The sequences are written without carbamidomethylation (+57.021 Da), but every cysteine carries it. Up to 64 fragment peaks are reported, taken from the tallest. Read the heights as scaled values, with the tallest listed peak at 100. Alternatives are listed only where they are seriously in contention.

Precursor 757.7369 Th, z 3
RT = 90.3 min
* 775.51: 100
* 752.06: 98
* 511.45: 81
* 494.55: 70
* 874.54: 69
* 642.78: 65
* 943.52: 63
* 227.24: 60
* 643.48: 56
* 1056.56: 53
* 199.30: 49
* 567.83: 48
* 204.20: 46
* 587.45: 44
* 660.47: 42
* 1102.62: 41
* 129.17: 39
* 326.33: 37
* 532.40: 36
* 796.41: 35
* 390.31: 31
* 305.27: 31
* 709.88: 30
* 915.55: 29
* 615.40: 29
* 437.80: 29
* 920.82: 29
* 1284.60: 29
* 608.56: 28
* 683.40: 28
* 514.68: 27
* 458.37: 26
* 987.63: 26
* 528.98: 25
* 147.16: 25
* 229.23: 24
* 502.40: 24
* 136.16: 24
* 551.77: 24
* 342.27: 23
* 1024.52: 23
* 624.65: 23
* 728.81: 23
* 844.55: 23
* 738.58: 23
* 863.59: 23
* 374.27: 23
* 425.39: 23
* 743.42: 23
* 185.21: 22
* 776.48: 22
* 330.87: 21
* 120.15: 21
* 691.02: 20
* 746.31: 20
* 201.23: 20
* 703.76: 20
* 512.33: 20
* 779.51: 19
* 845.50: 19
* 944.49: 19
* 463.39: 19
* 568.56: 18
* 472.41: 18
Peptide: SGGTENHLFLLDLVDKNLTGK (99%)
Precursor mass error: -0.8 ppm; Share of listed intensity explained: 56%; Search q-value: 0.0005; Cleavage: one end was not made by the enzyme
Fragment assignments:
mz,ion
775.51,y7+
752.06,precursor-H2O+++
494.55,y9++
874.54,y8+
642.78,b12++
943.52,b9+
1056.56,b10+
204.20,y2+
660.47,y6+
1102.62,y10+
129.17,y1-H2O+
532.40,y5+
796.41,b8+
305.27,y3+
437.80,y8++ or y12-H2O+++
920.82,y16++
1284.60,b12+
608.56,y11++
683.40,b7+
987.63,y9+
528.98,b10++
147.16,y1+
551.77,y10++
342.27,b7++
728.81,y20+++
738.58,y13++
863.59,y15++
776.48,y7+ iso1
330.87,y6++
120.15,F immonium
944.49,b9+ iso1
472.41,b9++

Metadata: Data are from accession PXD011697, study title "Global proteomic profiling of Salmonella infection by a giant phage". enzyme=trypsin. Acquisition instrument: Orbitrap Fusion Lumos. Fragment m/z values are accurate only to about 0.5.